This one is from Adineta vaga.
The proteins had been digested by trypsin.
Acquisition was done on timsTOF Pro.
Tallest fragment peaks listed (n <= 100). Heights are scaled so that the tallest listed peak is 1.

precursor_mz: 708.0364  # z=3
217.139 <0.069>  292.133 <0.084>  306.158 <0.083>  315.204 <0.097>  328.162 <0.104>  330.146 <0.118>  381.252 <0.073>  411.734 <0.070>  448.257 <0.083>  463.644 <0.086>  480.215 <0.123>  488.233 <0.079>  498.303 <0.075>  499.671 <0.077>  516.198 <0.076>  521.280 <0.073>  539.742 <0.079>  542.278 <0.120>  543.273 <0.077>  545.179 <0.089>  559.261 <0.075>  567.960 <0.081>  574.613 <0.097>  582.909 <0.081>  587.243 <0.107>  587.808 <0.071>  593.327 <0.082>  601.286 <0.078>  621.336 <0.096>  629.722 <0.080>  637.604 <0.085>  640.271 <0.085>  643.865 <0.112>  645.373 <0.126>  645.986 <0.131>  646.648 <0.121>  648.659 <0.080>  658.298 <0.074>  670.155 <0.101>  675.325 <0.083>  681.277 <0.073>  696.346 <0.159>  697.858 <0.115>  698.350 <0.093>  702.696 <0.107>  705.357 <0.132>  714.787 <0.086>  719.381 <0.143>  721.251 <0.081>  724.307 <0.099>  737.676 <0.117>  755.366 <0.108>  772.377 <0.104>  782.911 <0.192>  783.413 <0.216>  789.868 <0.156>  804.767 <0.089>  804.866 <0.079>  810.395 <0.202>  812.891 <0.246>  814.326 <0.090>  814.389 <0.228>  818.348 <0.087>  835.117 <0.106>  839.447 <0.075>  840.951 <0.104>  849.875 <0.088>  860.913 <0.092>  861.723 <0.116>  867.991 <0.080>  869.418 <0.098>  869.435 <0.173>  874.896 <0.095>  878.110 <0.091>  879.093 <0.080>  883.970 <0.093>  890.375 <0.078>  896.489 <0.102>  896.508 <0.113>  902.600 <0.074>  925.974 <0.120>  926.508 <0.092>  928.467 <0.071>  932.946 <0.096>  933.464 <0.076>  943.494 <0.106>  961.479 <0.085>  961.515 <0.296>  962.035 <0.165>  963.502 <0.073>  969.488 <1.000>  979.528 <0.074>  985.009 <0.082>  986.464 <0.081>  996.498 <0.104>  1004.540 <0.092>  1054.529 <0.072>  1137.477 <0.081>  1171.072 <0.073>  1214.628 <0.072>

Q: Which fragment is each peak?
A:
mz,ion
306.158,y2
696.346,y5
810.395,y6
697.858,y11++
755.366,y12++
812.891,y13++
869.435,y14++
925.974,y15++
969.488,y16++
860.913,y14-NH3++
705.357,b13-NH3++
328.162,int VNN

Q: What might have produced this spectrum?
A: AISLLDDLDKEVNNYIMR - 99%

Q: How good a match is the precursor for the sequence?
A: Error in ppm: +4.6 (calculated m/z 708.0331).

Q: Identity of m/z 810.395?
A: Identity of m/z 810.395: y6 - the last 6 residues (NNYIMR), charge 1+.